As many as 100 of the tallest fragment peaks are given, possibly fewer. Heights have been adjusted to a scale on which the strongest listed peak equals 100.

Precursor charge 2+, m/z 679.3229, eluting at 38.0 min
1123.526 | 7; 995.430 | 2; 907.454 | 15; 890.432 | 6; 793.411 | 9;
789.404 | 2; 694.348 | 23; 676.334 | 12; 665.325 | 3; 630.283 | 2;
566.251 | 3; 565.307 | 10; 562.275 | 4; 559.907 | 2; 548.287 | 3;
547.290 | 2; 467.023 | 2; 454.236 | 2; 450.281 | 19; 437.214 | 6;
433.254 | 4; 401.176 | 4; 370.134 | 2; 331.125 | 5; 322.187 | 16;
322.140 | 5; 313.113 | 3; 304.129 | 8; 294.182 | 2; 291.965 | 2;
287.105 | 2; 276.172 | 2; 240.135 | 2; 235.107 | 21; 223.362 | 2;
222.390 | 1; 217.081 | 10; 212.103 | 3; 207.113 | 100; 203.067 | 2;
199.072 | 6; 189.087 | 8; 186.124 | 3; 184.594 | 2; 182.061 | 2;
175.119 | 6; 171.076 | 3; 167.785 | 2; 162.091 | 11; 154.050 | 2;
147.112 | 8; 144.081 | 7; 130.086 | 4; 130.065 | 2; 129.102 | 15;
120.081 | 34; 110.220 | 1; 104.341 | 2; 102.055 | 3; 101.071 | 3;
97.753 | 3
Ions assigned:
* 102.055 = immonium E
* 120.081 = immonium F
* 129.102 = y1-H2O
* 130.086 = y1-NH3
* 147.112 = y1
* 189.087 = internal-SE-CO
* 199.072 = internal-SE-H2O
* 207.113 = a2
* 217.081 = internal-SE
* 235.107 = b2
* 276.172 = y2-H2O
* 294.182 = y2
* 304.129 = b3-H2O
* 313.113 = internal-SEN-H2O
* 322.140 = b3
* 331.125 = internal-SEN
* 401.176 = internal-EDR
* 433.254 = y3-NH3
* 450.281 = y3
* 454.236 = y7(2+)
* 547.290 = y4-H2O
* 548.287 = y4-NH3
* 562.275 = y9(2+)
* 565.307 = y4
* 676.334 = y5-H2O
* 694.348 = y5
* 793.411 = y6
* 890.432 = y7-NH3
* 907.454 = y7
* 1123.526 = y9
Interpretation: SFSENVEDRFK
Confidence: almost certain
Modified residues: none | Elemental formula: C59H88N16O21 | Mass error: +0.2 ppm | Intensity explained: 78% | Bonds covered: 9 of 10 | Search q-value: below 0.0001 | Neutral mass: 1356.631 Da

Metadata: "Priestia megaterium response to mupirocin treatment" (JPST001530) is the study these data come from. This sample is of Priestia megaterium NBRC 15308 = ATCC 14581 origin. Sample conditions: strain: NBRC 15308 (ATCC 14581). The peptides come from proteins digested with trypsin. The instrument used was Q Exactive.